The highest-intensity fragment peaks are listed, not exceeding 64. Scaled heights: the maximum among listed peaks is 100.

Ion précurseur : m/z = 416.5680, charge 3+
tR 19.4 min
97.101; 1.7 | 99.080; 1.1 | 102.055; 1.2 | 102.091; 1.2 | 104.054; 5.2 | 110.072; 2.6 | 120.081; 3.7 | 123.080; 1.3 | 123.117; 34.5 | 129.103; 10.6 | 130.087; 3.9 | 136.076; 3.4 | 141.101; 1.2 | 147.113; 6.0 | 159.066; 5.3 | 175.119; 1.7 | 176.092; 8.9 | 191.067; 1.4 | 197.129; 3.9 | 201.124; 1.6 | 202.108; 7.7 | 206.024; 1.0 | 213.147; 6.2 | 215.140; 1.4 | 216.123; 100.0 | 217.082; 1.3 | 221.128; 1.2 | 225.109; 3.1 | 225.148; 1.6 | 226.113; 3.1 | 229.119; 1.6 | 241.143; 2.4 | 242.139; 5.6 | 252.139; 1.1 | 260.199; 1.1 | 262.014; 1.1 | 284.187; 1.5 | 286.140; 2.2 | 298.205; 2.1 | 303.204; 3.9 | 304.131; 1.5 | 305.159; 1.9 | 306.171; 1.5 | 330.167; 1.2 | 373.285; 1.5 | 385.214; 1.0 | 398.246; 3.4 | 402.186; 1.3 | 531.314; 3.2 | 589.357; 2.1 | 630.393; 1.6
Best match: IKGGMMVDIGVK
Chance of being right: 90%
Formula: C54H98N14O15S2
Calculated mass: 1246.6778 Da
Matched intensity: 13%
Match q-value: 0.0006
Protein match: Small ribosomal subunit protein bS1 (rpsA, A0A0K2G782)
Position in protein: 125-136
Species: Nitrospira moscoviensis
Observed mass: 1246.682 Da
Matched peaks: imm(M) (104.054), y1-H2O (129.103), y1-NH3 (130.087), b3-H2O^2 (141.101), y1 (147.113), y3 (303.204), y5 (531.314), y6 (630.393)

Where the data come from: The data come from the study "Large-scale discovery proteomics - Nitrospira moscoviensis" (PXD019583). Sample from Nitrospira moscoviensis. Enzymatic digestion was performed using trypsin. The experiment used Q Exactive as its mass spectrometer.